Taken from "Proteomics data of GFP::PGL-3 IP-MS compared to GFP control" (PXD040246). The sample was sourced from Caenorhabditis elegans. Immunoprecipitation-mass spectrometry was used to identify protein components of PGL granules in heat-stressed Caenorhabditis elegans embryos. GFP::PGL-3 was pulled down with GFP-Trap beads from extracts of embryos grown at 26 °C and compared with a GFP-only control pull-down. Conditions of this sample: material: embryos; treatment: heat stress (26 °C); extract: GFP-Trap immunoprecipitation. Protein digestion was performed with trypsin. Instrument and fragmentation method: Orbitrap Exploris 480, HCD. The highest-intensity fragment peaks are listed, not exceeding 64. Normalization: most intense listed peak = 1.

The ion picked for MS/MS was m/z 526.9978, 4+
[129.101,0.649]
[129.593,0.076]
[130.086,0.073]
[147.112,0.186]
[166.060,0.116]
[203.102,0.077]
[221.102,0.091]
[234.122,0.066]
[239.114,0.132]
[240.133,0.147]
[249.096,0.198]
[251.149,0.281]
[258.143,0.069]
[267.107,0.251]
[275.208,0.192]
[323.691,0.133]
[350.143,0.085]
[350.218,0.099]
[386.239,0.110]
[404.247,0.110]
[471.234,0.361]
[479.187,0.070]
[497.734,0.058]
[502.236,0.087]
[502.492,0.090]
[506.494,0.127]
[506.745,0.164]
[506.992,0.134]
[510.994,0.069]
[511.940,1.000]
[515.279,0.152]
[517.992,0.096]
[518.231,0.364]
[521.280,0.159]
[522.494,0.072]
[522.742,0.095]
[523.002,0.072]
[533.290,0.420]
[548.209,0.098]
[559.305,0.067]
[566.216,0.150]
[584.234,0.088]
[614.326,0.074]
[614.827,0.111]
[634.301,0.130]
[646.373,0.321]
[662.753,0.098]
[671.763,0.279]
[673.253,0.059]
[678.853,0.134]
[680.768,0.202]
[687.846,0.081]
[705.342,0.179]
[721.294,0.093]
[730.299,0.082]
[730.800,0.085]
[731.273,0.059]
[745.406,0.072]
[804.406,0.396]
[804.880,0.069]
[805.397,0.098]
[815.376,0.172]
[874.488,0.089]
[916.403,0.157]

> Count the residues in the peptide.
Residues: 17.

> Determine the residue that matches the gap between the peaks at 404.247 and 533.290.
Between the peaks lies a gap of 129.043, matching glutamate (E), for which the residue mass is 129.043.

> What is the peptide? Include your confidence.
EHTESM(ox)EQDKEVLEEKK 99%

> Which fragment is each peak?
129.101: y1-H2O | 129.593: y2-NH3^2 | 130.086: y1-NH3 | 147.112: y1 | 239.114: a2 | 249.096: b2-H2O | 258.143: y4-H2O^2 | 267.107: b2 | 275.208: y2 | 323.691: y5^2 | 350.143: b3-H2O | 386.239: y3-H2O | 404.247: y3 | 479.187: b4-H2O | 510.994: precursor-CH4SO^4 | 515.279: y4-H2O | 522.494: precursor-H2O^4 | 522.742: precursor-NH3^4 | 533.290: y4 | 559.305: y9^2 | 566.216: b5-H2O | 584.234: b5 | 614.326: y10-H2O^2 | 614.827: y10-NH3^2 | 646.373: y5 | 671.763: b11-H2O^2 | 678.853: y11-H2O^2 | 680.768: b11^2 | 721.294: b12-H2O^2 | 730.299: b12^2 | 730.800: b12^2 iso1 | 804.880: y13^2 | 874.488: y7

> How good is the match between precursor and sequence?
By calculation the m/z is 526.9980, which means an error of -0.4 ppm.